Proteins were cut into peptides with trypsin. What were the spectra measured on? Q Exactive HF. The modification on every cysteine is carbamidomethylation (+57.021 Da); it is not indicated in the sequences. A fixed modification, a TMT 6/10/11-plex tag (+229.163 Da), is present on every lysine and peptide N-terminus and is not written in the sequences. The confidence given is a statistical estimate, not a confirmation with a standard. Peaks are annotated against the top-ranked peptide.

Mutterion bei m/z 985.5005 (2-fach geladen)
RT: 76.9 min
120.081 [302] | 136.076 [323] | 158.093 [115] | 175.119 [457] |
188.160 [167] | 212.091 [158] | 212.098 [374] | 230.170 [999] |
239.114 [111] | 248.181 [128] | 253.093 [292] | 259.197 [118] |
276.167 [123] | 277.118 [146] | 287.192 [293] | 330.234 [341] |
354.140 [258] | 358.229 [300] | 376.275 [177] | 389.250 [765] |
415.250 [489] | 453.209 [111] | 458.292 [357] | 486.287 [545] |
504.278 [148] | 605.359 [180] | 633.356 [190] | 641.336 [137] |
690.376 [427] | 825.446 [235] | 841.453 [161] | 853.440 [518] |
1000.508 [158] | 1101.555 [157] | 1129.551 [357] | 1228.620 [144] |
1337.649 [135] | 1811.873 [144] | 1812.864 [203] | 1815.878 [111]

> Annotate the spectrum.
230.170 intact tag | 389.250 y3 | 486.287 b4 | 853.440 b7 | 415.250 b3 | 175.119 y1 | 690.376 b6 | 1129.551 b9 | 458.292 a4 | 330.234 a2 | 136.076 immonium Y | 120.081 immonium F | 358.229 b2 | 287.192 b1 | 253.093 int HD | 354.140 int THD | 825.446 a7 | 633.356 b5 | 605.359 a5 | 841.453 y7 | 1000.508 b8 | 1101.555 a9 | 504.278 y4 | 277.118 int FE | 1228.620 b10 | 641.336 y5 | 1337.649 y11 | 276.167 y2 | 259.197 a1 | 158.093 y1-17 | 239.114 int TH | 453.209 int VTHD

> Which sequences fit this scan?
GAGAFGYFEVTHDITR
Posterior probability: 99%
Runners-up: nothing close

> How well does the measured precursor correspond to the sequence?
Error in ppm: -1.6 (calculated m/z 985.5021).